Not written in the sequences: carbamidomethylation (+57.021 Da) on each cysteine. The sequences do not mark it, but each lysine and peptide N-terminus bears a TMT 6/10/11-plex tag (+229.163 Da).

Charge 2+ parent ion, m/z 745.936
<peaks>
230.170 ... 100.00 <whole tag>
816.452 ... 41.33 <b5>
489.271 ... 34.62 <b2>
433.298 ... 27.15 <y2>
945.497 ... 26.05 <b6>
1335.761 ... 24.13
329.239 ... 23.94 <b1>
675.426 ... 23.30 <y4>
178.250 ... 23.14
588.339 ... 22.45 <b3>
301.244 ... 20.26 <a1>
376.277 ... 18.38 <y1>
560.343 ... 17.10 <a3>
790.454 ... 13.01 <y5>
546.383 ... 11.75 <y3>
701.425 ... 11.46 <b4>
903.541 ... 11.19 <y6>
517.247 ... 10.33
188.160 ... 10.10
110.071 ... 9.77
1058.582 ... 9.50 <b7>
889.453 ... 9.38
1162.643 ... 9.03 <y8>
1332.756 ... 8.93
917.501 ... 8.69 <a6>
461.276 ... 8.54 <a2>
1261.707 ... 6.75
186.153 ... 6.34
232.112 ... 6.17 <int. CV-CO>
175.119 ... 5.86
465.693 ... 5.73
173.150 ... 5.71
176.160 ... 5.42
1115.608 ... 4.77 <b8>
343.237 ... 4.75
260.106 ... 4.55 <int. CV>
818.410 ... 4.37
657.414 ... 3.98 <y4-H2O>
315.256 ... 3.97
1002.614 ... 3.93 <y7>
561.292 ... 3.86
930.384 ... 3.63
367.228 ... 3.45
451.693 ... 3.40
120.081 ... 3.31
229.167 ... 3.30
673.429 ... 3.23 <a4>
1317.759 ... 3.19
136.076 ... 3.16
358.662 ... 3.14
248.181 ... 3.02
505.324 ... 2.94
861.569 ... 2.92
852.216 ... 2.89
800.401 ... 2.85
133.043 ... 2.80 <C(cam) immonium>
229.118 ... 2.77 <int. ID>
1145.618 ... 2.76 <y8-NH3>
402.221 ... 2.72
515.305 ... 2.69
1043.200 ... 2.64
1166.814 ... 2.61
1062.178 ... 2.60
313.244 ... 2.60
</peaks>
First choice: VCVIDEIGK, near certain, 99%
Modifications: only the fixed ones
Elemental formula: C60[13C]8H117N13[15N]2O19S
Calculated mass: 1489.8580 Da
Explained intensity: 70%
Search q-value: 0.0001
Protein match: Cancer-related nucleoside-triphosphatase (NTPCR, Q9BSD7)
Residues: 109-117
Measured neutral mass: 1489.857 Da
Order not fixed by the main ion series: none

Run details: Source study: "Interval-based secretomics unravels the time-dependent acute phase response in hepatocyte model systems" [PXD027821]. Sample: Homo sapiens. Experimental condition: material: secretome (cell culture supernatant). Peptides were generated by digestion with trypsin. Note that the instrument was Q Exactive.